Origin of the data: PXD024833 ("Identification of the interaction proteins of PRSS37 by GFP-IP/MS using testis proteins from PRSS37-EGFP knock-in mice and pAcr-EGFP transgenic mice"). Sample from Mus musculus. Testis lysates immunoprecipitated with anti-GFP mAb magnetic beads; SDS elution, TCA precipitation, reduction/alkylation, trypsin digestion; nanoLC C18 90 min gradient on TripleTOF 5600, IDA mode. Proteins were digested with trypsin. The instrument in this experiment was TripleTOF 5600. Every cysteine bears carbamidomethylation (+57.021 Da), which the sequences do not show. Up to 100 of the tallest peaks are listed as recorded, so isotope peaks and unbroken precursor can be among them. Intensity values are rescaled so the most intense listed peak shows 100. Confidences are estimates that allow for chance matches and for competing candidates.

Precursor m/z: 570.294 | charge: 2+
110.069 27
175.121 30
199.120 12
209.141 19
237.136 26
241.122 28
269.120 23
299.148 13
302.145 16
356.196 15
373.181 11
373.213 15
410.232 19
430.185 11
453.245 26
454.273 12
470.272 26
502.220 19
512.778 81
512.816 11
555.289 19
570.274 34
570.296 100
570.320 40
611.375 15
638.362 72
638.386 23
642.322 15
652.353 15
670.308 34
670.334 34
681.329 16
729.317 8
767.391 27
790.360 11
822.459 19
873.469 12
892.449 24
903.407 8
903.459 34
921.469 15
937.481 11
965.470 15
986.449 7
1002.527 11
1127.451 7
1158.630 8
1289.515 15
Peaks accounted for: y_1 175.121 | y_3 373.213 | y_4 470.272 | y_6 638.362 | y_7 767.391 | y_9 2+ 512.778 | b_3 373.181 | b_4 502.220 | b_6 670.308 | b_9 965.470 | y_3-NH3 356.196 | y_4-NH3 453.245 | a_6 642.322 | precursor 2+ 570.296
Possible peptides:
1) DTREPAPPTR (secure)
Modifications: none; Chemical formula: C47H78N16O17; Calculated mass: 1138.5731 Da; Intensity explained: 45%; Bond coverage: 6 of 9; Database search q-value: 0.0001; Protein match: Family with sequence similarity 236, member D (Fam236d, A0A1B0GSB3); Protein positions: 37-46; Species: Mus musculus; Residues the ladder does not order: T2-R3, P5-A6, P8-T9